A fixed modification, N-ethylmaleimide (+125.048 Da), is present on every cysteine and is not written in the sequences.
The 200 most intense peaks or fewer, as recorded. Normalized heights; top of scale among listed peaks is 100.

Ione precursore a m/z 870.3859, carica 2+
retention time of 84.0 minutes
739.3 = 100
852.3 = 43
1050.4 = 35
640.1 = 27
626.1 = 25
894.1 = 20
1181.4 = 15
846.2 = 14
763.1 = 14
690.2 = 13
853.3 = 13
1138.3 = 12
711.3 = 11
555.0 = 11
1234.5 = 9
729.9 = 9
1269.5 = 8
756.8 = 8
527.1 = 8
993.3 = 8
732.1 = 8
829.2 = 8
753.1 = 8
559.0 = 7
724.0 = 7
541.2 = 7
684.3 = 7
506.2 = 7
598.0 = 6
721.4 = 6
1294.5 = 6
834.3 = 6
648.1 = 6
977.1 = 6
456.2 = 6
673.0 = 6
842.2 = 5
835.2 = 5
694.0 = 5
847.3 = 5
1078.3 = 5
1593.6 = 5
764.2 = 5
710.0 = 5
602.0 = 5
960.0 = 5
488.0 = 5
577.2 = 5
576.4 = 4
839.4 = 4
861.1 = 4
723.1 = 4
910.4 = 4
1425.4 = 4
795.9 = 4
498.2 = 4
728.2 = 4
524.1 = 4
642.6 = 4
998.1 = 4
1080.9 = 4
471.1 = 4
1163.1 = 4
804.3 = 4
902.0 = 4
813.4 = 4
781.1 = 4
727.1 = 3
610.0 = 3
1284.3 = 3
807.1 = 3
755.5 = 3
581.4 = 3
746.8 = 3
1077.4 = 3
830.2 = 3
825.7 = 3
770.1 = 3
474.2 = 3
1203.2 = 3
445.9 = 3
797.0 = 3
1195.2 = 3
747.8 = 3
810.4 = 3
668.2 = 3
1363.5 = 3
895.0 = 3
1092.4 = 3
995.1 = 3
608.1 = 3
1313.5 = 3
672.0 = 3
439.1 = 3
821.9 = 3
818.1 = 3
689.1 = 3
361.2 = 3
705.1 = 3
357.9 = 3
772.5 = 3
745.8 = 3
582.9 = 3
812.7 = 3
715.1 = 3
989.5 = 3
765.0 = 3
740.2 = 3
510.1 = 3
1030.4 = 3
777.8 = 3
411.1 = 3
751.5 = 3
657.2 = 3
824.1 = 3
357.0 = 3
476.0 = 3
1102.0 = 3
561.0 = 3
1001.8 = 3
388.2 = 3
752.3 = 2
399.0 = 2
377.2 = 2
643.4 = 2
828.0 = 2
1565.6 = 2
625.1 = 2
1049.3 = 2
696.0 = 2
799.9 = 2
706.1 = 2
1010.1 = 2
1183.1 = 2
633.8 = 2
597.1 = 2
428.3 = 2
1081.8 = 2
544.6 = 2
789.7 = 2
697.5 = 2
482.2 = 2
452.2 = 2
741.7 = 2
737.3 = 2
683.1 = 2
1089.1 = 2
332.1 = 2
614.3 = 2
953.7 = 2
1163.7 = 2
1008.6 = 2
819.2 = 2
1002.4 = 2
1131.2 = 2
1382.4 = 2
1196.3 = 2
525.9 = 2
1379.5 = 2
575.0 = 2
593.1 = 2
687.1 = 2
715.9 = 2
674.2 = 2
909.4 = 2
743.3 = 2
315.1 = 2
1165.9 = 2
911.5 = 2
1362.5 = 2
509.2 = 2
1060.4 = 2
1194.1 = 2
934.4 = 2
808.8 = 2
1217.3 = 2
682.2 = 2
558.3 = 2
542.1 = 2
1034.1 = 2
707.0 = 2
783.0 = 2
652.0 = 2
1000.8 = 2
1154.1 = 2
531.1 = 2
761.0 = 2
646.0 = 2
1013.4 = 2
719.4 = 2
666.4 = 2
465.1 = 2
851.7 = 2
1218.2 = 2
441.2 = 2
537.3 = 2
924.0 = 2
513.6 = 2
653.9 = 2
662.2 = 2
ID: NAEMLMGVMDAAEETK
Confidence: 0.99
Chemical formula: C70H118N18O27S3
Precursor error: -0.2 ppm
Bond coverage: 12 of 15
Observed mass: 1738.757 Da
Cleavage: one end was not made by the enzyme
What each peak is: 377.2 (y3); 506.2 (y4); 577.2 (y5); 763.1 (y7); 894.1 (y8); 993.3 (y9); 1050.4 (y10); 1181.4 (y11); 1294.5 (y12); 315.1 (b3); 690.2 (b6); 846.2 (b8); 1092.4 (b10); 1234.5 (b12); 1363.5 (b13); 1593.6 (b15); 541.2 (b5-H2O); 673.0 (b6-NH3); 829.2 (b8-NH3); 674.2 (b6-NH3 iso1); 764.2 (y7 iso1); 830.2 (b8-NH3 iso1); 847.3 (b8 iso1); 895.0 (y8 iso1)

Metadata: Digestion was done with trypsin. Data were collected with CID fragmentation on Orbitrap Fusion Lumos. Fragment m/z values are accurate only to about 0.5.